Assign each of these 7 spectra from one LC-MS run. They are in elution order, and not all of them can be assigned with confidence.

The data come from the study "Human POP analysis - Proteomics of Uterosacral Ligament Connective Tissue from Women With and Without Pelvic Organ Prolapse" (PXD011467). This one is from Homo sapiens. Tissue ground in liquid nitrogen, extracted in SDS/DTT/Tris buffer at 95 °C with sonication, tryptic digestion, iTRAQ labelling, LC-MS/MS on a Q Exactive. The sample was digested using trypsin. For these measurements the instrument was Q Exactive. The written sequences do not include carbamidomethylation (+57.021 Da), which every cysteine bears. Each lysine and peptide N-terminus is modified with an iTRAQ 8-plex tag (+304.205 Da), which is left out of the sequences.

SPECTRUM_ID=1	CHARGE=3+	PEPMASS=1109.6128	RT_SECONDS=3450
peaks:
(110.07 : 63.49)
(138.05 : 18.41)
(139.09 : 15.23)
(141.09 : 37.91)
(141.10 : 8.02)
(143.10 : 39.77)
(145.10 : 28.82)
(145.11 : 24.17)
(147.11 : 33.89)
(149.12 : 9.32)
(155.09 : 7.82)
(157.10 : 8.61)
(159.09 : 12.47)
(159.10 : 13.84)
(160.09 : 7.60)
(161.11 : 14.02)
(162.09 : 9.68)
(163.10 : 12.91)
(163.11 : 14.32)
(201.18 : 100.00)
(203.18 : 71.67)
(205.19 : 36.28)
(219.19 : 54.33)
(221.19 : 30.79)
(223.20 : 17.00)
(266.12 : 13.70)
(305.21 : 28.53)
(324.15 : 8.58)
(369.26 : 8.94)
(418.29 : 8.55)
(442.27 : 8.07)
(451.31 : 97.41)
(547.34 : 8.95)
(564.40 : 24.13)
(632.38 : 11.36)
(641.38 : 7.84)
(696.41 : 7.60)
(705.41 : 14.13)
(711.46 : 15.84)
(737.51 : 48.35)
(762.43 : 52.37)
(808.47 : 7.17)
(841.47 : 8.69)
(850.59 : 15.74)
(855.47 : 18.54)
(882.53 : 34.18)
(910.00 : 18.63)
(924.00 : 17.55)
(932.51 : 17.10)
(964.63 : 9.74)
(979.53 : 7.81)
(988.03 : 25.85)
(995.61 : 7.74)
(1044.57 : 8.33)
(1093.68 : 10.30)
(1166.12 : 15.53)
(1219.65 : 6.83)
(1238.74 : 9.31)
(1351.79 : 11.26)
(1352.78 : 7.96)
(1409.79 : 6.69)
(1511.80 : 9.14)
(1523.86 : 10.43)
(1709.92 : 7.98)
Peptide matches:
- KINESTQNWHQLENIGNFIK with an M+1 precursor (strong, 95%)
Intensity explained: 47% | Organism: Homo sapiens
Matched peaks:
y1: 451.31
y2: 564.40
y3: 711.46
y5: 882.53
y6: 995.61
y9: 1351.79
b1: 737.51
b1 2+: 369.26
b2: 850.59
b3: 964.63
b4: 1093.68
b4 2+: 547.34
b6 2+: 641.38
b7 2+: 705.41
b8: 1523.86
b8 2+: 762.43
b9: 1709.92
b9 2+: 855.47
b10 2+: 924.00
b11 2+: 988.03
b12 2+: 1044.57
b14 2+: 1166.12
y4-NH3: 808.47
b6-H2O 2+: 632.38
b7-H2O 2+: 696.41
b11-NH3 2+: 979.53
internal HQ: 266.12
internal WH: 324.15
imm H: 110.07
imm W: 159.09
whole tag: 305.21

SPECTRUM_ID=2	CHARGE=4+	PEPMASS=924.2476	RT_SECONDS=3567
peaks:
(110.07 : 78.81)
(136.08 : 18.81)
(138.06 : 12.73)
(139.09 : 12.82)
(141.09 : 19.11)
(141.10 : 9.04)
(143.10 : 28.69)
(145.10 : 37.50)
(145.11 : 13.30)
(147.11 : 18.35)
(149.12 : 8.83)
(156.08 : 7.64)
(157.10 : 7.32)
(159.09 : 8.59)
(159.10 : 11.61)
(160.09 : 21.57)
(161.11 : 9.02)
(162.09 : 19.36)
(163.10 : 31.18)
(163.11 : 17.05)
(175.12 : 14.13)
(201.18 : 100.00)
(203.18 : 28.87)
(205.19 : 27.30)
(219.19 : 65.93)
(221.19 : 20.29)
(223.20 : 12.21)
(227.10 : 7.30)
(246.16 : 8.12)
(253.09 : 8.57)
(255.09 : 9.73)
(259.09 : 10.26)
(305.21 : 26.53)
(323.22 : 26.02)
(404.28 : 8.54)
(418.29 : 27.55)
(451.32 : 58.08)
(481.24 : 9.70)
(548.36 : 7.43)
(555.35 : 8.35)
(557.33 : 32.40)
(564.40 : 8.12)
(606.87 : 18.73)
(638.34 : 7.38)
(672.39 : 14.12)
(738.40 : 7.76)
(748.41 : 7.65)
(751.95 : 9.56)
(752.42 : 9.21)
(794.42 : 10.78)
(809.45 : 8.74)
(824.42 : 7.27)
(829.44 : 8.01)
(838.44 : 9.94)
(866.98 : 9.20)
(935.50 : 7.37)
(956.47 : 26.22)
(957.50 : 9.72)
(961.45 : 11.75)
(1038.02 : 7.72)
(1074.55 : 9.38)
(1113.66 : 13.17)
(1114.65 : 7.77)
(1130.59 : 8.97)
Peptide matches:
- LVRPEVDVMCTAFHDNEETFLKK with an M+3 precursor (weak, 50%)
- LVRPEVDVMCTAFHDN(deam)EETFLKK with an M+2 precursor (weak, 40%)
Organism: Homo sapiens
Matched peaks for the leading candidate:
y1: 451.32
y7 2+: 751.95
b1: 418.29
b7: 1113.66
b7 2+: 557.33
b8 2+: 606.87
b9 2+: 672.39
b12 2+: 838.44
b15 2+: 1038.02
b11-NH3 2+: 794.42
b12-H2O 2+: 829.44
imm H: 110.07

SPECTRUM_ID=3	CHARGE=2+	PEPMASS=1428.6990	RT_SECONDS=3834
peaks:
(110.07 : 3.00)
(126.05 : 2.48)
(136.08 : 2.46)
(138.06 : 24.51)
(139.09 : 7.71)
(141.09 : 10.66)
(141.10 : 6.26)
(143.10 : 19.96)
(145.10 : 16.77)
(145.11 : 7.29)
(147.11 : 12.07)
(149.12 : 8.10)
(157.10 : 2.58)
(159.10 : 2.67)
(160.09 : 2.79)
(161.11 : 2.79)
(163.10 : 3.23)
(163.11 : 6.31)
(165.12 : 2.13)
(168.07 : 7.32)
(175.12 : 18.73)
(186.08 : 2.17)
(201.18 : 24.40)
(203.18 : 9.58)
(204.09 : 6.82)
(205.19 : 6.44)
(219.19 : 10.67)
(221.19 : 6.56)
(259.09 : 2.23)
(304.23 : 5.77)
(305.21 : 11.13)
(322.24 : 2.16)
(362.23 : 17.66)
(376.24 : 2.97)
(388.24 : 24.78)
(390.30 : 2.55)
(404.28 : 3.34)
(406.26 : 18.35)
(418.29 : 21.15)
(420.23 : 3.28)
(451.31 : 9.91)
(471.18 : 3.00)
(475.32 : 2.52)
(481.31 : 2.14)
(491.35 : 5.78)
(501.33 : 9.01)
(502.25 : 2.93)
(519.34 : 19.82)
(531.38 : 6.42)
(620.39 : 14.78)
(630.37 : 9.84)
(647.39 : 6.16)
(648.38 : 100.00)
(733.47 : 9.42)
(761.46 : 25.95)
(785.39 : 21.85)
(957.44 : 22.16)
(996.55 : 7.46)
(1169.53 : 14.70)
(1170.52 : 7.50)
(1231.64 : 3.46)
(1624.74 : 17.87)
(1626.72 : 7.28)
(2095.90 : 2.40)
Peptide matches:
- TLEIPGNSDPNMIPDGDFNSYVR with an M+1 precursor (strong, 90%)
Intensity explained: 46%
Matched peaks:
y1: 175.12
y6: 785.39
y8: 957.44
y10: 1169.53
y14: 1624.74
b1: 406.26
b2: 519.34
b3: 648.38
b4: 761.46
b9: 1231.64
b2-H2O: 501.33
b3-H2O: 630.37
a2: 491.35
a3: 620.39
a4: 733.47
internal PGNSD: 471.18
imm Y: 136.08

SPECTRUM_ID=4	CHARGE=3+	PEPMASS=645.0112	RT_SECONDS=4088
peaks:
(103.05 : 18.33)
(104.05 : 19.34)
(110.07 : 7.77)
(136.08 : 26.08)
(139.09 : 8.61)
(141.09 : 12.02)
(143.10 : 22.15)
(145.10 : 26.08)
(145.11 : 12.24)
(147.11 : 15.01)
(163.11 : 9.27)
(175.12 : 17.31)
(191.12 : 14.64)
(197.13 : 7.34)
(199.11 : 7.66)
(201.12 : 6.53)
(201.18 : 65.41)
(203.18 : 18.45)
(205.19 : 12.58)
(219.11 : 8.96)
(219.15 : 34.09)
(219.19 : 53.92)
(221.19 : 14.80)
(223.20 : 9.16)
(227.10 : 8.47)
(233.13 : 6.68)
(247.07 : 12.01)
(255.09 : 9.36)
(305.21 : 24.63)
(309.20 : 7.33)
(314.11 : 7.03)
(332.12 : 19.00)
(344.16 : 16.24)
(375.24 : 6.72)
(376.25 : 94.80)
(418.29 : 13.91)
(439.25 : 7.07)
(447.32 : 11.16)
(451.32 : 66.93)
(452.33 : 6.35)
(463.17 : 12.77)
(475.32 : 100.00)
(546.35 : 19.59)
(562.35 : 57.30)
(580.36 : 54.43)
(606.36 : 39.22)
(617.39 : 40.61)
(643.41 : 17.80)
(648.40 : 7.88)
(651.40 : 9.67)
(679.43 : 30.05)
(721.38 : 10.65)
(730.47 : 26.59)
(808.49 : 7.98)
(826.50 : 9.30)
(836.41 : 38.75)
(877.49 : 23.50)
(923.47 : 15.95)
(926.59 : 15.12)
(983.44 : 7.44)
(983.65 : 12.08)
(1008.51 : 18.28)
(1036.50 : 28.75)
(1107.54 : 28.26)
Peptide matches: no reliable match

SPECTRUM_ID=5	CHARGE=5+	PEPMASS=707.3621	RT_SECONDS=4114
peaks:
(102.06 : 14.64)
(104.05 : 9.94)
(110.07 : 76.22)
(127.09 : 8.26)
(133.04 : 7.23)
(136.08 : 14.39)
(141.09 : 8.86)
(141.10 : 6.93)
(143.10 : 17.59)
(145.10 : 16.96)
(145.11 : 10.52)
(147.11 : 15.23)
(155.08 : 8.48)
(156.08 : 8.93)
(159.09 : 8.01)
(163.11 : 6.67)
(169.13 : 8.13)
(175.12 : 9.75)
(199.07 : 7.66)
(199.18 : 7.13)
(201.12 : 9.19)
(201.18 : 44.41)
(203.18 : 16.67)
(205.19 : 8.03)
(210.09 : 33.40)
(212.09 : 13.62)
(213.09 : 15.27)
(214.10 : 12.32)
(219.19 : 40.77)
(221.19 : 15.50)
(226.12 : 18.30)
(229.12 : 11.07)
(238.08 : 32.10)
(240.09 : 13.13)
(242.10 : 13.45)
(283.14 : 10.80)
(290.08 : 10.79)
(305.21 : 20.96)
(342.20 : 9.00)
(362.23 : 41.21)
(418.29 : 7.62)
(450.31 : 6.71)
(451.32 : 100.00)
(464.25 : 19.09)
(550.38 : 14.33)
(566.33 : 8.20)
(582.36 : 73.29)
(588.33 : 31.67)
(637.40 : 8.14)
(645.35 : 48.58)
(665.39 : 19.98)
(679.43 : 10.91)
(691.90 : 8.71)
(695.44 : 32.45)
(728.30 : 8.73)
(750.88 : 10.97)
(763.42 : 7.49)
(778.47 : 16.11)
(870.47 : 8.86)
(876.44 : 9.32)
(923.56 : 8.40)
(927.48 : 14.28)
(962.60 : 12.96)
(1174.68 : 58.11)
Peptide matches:
- GPEGPQGPPGHQGPPGPDECEILDIIMK with an M+2 precursor (strong, 90%)
Intensity explained: 44% | Organism: Homo sapiens
Matched peaks:
y1: 451.32
y2: 582.36
y3: 695.44
y5: 923.56
b1: 362.23
b3: 588.33
b4: 645.35
b6: 870.47
b7: 927.48
b13 2+: 750.88
b16 2+: 876.44
internal GPQ: 283.14
internal ILD: 342.20
imm E: 102.06
imm M: 104.05
imm H: 110.07
imm C(cam): 133.04
whole tag: 305.21

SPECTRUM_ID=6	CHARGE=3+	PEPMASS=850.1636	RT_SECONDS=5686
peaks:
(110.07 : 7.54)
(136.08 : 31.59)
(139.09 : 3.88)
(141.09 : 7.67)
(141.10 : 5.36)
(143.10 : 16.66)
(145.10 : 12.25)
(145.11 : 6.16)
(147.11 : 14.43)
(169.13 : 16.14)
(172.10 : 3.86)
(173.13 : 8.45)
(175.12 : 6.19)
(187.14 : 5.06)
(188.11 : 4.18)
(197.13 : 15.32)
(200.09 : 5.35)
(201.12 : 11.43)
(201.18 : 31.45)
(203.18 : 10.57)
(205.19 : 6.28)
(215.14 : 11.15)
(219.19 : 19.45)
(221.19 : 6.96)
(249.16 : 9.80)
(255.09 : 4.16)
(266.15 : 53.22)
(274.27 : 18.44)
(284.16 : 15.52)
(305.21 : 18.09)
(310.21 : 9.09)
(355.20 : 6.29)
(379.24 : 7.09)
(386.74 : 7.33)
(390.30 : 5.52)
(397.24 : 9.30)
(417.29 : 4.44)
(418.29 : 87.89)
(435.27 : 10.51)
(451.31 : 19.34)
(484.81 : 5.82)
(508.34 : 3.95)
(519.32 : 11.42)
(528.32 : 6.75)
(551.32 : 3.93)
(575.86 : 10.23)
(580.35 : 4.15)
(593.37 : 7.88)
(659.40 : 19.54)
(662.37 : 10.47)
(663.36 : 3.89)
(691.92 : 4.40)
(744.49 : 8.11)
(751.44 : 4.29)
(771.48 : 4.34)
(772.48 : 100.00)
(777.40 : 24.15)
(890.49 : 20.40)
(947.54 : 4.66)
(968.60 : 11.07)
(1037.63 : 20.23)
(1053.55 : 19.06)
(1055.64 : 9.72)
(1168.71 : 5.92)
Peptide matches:
- LPSGLPVSLLTLYLDN(-nh3)NK (very weak, 35%)
- LPSGLPVSLLTLYLDNN(-nh3)K (very weak, 35%)
Matched peaks for the leading candidate:
y1: 451.31
y3: 662.37
y4: 777.40
y5: 890.49
y6: 1053.55
b1: 418.29
b4: 659.40
b5: 772.48
b7: 968.60
b8: 1055.64
b9: 1168.71
b8-H2O: 1037.63
a1: 390.30
a5: 744.49
internal PV-CO: 169.13
internal SL-CO: 173.13
internal LT-CO: 187.14
internal PV: 197.13
internal SL: 201.12
internal LT: 215.14
internal PVS-H2O: 266.15
internal PVS: 284.16
internal LPV: 310.21
internal PSGL: 355.20
internal LPVS: 397.24
internal PSGLPV: 551.32
imm Y: 136.08
whole tag: 305.21

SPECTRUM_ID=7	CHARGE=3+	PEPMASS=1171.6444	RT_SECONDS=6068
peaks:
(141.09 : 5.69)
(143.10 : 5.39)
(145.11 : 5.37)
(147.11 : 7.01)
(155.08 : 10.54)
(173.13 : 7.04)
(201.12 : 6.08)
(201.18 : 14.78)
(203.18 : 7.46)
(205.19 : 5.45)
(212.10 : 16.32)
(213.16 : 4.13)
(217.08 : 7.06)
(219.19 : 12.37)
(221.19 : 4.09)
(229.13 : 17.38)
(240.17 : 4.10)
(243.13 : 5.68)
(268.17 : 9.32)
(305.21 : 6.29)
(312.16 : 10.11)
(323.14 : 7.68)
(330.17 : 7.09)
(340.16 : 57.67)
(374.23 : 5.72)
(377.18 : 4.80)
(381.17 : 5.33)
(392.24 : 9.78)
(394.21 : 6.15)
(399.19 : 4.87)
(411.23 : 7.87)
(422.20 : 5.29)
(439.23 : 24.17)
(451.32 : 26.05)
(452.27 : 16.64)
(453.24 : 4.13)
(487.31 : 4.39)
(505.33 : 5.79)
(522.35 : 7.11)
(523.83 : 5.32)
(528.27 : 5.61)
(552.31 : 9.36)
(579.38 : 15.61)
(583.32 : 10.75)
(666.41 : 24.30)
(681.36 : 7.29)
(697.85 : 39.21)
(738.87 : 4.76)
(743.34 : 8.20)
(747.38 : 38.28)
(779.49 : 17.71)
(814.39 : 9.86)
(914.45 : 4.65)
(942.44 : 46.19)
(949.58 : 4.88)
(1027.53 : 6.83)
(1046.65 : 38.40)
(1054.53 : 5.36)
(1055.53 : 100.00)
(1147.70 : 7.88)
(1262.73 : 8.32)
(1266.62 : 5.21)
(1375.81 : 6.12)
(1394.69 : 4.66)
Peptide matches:
- FMCAQLPNQVLESISIIDTPGILSGAK with an M+2 precursor (very strong, 99%)
Intensity explained: 70% | Organism: Homo sapiens
Matched peaks:
y1: 451.32
y2: 522.35
y3: 579.38
y4: 666.41
y5: 779.49
y7: 949.58
y8: 1046.65
y8 2+: 523.83
y9: 1147.70
y10: 1262.73
y11: 1375.81
b1: 452.27
b2: 583.32
b3: 743.34
b4: 814.39
b5: 942.44
b6: 1055.53
b8: 1266.62
b9: 1394.69
y2-NH3: 505.33
a5: 914.45
a6: 1027.53
internal PG: 155.08
internal SI-CO: 173.13
internal SI: 201.12
internal PN: 212.10
internal VL: 213.16
internal ES: 217.08
internal LE: 243.13
internal PGI: 268.17
internal LES-H2O: 312.16
internal LES: 330.17
internal PNQ: 340.16
internal PNQV: 439.23
internal PNQVL: 552.31
internal PNQVLE: 681.36
whole tag: 305.21